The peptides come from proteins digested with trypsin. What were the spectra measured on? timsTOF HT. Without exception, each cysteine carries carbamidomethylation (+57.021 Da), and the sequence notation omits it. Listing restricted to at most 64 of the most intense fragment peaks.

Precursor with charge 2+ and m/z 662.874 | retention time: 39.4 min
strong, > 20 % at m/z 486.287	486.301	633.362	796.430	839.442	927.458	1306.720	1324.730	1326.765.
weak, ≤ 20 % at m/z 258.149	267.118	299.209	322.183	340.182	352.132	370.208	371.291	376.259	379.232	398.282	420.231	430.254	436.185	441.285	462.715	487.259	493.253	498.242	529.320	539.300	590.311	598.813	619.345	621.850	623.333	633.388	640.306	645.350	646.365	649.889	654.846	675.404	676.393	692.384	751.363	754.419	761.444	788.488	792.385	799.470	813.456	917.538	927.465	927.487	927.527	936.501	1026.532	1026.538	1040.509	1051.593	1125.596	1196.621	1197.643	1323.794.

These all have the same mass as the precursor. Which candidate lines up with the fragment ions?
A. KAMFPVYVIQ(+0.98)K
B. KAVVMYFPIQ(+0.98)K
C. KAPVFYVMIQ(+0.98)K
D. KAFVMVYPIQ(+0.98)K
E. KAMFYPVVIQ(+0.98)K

Answer: B (KAVVMYFPIQ(+0.98)K). The b and y ion matches total 4 for A, 15 for B, 5 for C, 8 for D and 4 for E.

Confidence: 95%
Fragment matches: b3 299.209, b4 398.282, b7 2+ 420.231, y4 486.287, b5 529.320, y10-NH3 2+ 590.311, y10 2+ 598.813, y5 633.362, b6 692.384, y6 796.430, b7 839.442, y7 927.465, b8 936.501, y8 1026.532, y9 1125.596, y10 1196.621, p 1324.730